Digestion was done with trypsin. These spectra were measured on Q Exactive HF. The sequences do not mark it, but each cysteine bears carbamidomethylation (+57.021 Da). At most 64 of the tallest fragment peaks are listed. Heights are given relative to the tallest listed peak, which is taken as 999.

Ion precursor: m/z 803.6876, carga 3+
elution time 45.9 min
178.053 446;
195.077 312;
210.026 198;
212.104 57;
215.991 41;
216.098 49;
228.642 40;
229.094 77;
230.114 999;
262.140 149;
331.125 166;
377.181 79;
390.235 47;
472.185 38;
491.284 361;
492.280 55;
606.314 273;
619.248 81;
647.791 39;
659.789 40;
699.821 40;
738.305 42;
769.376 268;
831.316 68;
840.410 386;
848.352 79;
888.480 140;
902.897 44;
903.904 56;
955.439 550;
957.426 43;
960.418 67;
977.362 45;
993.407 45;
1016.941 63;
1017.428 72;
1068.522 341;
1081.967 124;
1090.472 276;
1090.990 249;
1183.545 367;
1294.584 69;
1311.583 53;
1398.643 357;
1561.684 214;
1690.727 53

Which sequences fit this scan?
TQFNNNEYSQDLDAYN(+0.98)TKDK
ID confidence: very strong

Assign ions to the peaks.
262.140 y2
390.235 y3
491.284 y4
606.314 y5
769.376 y6
840.410 y7
955.439 y8
1068.522 y9
1183.545 y10
1398.643 y12
699.821 y12++
1561.684 y13
1690.727 y14
902.897 y15++
1016.941 y17++
1090.472 y18++
230.114 b2
377.181 b3
848.352 b7
1294.584 y11-NH3
647.791 y11-NH3++
1081.967 y18-NH3++
212.104 b2-H2O
831.316 b7-NH3
993.407 b8-H2O
216.098 int SQ
229.094 int NN
331.125 int SQD

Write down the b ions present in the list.
b2, b3 and b7.

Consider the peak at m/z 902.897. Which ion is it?
m/z 902.897 corresponds to y15++, i.e. the last 15 residues (NEYSQDLDAYNTKDK), charge 2+.

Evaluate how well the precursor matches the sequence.
Theory gives m/z 803.6874; the error is then +0.2 ppm.

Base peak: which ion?
The signal at m/z 230.114 corresponds to b2, namely the first 2 residues (TQ), charge 1+.